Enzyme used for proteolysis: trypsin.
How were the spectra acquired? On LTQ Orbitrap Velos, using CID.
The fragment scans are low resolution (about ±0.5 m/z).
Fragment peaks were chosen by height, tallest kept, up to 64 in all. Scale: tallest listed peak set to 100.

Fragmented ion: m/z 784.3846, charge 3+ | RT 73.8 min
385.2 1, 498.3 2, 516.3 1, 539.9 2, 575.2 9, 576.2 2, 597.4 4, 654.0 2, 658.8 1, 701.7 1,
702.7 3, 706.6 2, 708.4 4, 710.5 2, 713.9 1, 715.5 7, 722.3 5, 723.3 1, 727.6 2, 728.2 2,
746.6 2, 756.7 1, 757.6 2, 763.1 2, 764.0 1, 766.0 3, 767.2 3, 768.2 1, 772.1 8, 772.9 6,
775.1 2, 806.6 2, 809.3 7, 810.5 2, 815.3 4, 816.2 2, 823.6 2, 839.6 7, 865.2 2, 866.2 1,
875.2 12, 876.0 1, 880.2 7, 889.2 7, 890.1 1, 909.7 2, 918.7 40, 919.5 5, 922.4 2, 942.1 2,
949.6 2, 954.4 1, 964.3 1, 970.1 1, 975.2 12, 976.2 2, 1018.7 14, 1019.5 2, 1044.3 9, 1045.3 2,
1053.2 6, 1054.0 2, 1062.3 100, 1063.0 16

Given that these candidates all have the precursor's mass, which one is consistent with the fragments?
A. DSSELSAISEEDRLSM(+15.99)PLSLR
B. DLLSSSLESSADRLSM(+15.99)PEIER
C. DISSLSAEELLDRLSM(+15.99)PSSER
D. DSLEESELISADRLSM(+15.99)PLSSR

C

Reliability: confident
Interpreted peaks:
b5-H2O 498.3
y9²⁺ 539.9
y5 575.2
y5 M+1 576.2
y10²⁺ 597.4
y11²⁺ 654.0
y12²⁺ 710.5
b13²⁺ 715.5
y6 722.3
y6 M+1 723.3
b14²⁺ 772.1
y13²⁺ 775.1
y7 809.3
y7 M+1 810.5
b15²⁺ 815.3
y14²⁺ 839.6
y15²⁺ 875.2
b16²⁺ 889.2
y16²⁺ 918.7
y8 922.4
y17²⁺ 975.2
y18²⁺ 1018.7
y19²⁺ 1062.3